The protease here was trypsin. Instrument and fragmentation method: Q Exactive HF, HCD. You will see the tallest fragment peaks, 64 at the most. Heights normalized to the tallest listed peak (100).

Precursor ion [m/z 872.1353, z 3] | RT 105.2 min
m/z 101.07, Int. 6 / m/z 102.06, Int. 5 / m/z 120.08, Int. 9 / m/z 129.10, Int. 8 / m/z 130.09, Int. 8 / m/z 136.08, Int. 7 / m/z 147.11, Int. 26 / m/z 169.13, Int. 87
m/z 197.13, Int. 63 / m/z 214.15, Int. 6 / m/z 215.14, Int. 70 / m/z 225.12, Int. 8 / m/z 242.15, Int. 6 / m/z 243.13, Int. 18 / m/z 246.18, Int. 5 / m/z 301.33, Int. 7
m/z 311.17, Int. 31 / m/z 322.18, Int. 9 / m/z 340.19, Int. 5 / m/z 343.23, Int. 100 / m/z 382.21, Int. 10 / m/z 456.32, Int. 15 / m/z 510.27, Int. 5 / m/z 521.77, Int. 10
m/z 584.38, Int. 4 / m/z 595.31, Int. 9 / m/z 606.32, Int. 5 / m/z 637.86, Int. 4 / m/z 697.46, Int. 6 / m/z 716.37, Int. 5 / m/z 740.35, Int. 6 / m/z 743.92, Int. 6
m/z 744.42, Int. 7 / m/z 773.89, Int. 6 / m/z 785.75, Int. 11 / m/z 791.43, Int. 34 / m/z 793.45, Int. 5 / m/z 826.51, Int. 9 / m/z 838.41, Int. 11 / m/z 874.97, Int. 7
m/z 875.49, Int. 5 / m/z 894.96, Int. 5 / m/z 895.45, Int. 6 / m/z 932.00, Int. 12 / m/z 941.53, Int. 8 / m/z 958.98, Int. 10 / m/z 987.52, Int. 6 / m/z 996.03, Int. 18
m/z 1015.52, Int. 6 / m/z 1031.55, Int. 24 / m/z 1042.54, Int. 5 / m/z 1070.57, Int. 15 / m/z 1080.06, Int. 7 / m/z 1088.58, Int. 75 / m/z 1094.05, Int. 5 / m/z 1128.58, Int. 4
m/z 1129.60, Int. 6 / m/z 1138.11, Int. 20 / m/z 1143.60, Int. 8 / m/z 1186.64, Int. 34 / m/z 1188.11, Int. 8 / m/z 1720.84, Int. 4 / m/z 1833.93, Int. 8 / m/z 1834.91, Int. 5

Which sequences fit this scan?
ELPVNAQNYVRFIEDELQIPVK - 0.99

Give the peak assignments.
* 147.11 = y1
* 246.18 = y2
* 343.23 = y3
* 456.32 = y4
* 584.38 = y5
* 697.46 = y6
* 826.51 = y7
* 941.53 = y8
* 1070.57 = y9
* 743.92 = y12 2+
* 793.45 = y13 2+
* 874.97 = y14 2+
* 932.00 = y15 2+
* 996.03 = y16 2+
* 1031.55 = y17 2+
* 1088.58 = y18 2+
* 1138.11 = y19 2+
* 1186.64 = y20 2+
* 791.43 = y20 3+
* 243.13 = b2
* 340.19 = b3
* 1128.58 = b10
* 716.37 = b12 2+
* 894.96 = b15 2+
* 1080.06 = b18 2+
* 129.10 = y1-H2O
* 130.09 = y1-NH3
* 987.52 = y16-NH3 2+
* 1129.60 = y19-NH3 2+
* 225.12 = b2-H2O
* 322.18 = b3-H2O
* 606.32 = b6-H2O
* 102.06 = a1
* 215.14 = a2
* 169.13 = PV-CO internal
* 197.13 = PV internal
* 214.15 = LQ-CO internal
* 242.15 = LQ internal
* 311.17 = PVN internal
* 382.21 = PVNA internal
* 510.27 = PVNAQ internal
* 101.07 = Q immonium
* 120.08 = F immonium
* 136.08 = Y immonium
* 744.42 = y12 2+ isotope